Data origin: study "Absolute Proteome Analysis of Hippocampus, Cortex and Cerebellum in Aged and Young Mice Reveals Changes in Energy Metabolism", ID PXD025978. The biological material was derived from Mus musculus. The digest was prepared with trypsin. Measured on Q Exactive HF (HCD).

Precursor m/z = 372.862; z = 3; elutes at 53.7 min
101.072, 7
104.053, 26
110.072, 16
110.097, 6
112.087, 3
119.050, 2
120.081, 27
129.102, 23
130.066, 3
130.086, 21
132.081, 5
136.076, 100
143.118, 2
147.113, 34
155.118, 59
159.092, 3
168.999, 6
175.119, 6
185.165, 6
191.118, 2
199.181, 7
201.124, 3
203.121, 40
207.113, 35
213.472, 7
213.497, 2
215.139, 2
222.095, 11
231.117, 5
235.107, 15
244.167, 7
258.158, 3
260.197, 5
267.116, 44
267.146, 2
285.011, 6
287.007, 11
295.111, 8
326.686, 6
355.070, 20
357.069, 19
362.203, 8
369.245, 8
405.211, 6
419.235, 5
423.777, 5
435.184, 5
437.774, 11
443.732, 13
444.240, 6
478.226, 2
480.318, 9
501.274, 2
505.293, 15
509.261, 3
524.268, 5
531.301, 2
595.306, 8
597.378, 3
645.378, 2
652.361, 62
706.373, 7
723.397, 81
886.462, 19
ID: VMYAFCRVK [firm, 99%]
Modified residues: none | Monoisotopic mass: 1115.5620 Da | Explained intensity: 66% | Neutral mass: 1115.564 Da | Residues the ladder does not order: V1-M2, C6-V8
Fragment assignments:
mz,ion
104.053,imm. M
112.087,imm. R-NH3
120.081,imm. F
129.102,y1-H2O
130.086,y1-NH3
136.076,imm. Y
147.113,y1
203.121,a2
207.113,internal-YA-CO
231.117,b2
235.107,internal-YA
267.116,internal-MY-CO
295.111,internal-MY
326.686,y5(2+)
362.203,y6(2+)
443.732,y7(2+)
478.226,internal-AFCR
505.293,y4
652.361,y5
706.373,y6-NH3
723.397,y6
886.462,y7